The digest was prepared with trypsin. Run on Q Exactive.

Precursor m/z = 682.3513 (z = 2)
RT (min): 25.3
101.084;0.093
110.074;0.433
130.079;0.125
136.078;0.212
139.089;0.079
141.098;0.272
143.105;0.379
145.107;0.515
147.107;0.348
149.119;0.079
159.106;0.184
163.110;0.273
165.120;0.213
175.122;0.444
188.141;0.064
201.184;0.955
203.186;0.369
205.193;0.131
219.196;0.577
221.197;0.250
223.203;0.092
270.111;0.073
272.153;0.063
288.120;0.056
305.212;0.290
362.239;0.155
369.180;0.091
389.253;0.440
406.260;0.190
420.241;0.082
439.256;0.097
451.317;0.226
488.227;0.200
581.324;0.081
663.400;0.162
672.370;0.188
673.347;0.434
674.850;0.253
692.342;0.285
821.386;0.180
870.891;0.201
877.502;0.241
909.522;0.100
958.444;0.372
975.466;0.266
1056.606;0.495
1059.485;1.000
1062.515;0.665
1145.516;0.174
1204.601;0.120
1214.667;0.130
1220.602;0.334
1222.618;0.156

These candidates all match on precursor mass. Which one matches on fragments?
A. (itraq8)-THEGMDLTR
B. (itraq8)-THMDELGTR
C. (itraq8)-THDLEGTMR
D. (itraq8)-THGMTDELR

Candidate A.

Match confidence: 98%
Peak annotations: Imm-H = 110.074, y1 = 175.122, whole tag = 305.212, y3 = 389.253, b1 = 406.260, b6^2+ = 488.227, b3 = 672.370, prec-H2O^2+ = 673.347, y6 = 692.342, y7 = 821.386, y8 = 958.444, b6 = 975.466